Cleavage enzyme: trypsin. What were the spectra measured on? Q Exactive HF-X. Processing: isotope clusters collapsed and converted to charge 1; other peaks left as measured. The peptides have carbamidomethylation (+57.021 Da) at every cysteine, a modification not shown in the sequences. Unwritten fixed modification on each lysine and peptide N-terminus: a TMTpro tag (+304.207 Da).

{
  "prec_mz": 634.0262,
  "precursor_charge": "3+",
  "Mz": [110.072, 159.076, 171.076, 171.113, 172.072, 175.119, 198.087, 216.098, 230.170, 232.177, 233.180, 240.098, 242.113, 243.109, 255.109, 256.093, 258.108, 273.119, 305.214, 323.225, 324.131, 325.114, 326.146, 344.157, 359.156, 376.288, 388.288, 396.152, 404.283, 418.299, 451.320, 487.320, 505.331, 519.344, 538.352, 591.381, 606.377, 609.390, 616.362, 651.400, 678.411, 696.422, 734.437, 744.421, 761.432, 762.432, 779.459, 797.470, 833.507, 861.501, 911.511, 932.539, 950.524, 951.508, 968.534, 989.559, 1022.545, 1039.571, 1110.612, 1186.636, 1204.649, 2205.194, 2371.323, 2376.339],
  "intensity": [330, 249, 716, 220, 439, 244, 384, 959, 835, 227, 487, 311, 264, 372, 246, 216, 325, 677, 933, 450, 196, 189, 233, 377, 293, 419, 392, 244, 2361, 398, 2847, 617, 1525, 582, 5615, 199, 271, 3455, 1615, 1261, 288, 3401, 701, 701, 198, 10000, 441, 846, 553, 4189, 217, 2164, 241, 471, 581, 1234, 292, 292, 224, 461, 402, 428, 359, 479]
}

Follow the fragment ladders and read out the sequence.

The precursor appears at m/z 634.0262 with charge 3+; its neutral mass is 1899.057 Da.

Reading the y ions from the C-terminus, with water plus a proton (19.018) as the start:
y1 451.320: +432.302 = K(+304.21)
y2 538.352: +87.032 = S
y3 609.390: +71.038 = A
y4 696.422: +87.032 = S
y5 797.470: +101.048 = T
y6 911.511: +114.041 = N
y7 968.534: +57.023 = G
y8 1039.571: +71.037 = A
What remains between the final y ion and the whole peptide (MH+)? 860.49 = a gap (residues unknown)

b series, reading in from the N-terminus, initial value a proton (1.007):
b1 404.283: +403.276 = V with the terminal +304.21
b2 505.331: +101.048 = T
b4 762.432: +257.101 = perhaps A + W, or C(+57.02) + P, or E + Q (order unknown)
b5 861.501: +99.069 = V
b6 932.539: +71.038 = A
b7 989.559: +57.020 = G
b9 1204.649: +215.090 = perhaps N + T, or Q + S (order unknown)

Combined: VT[257.101 Da]VAGNTSASK. These steps give only the mass of each gap.

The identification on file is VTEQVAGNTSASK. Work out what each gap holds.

257.101: EQ, 257.101 by calculation
The peptide's calculated mass is 1899.056 Da.

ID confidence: confident
Peak labels:
- int SA, 159.08
- int VA, 171.11
- int GN, 172.07
- int NT-H2O, 198.09
- int NT, 216.10
- int EQ-H2O, 240.10
- int AGN, 243.11
- int GNT-H2O, 255.11
- int EQ, 258.11
- int GNT, 273.12
- intact tag, 305.21
- int AGNT, 344.16
- int TEQ, 359.16
- a1, 376.29
- b1, 404.28
- y1, 451.32
- b2-H2O, 487.32
- b2, 505.33
- y2, 538.35
- y3-H2O, 591.38
- a3, 606.38
- y3, 609.39
- b3-H2O, 616.36
- y4-H2O, 678.41
- y4, 696.42
- a4, 734.44
- b4-H2O, 744.42
- b4, 762.43
- y5-H2O, 779.46
- y5, 797.47
- a5, 833.51
- b5, 861.50
- y6, 911.51
- b6, 932.54
- y7-H2O, 950.52
- y7-NH3, 951.51
- y7, 968.53
- b7, 989.56
- y8-NH3, 1022.55
- y8, 1039.57
- b9-H2O, 1186.64
- b9, 1204.65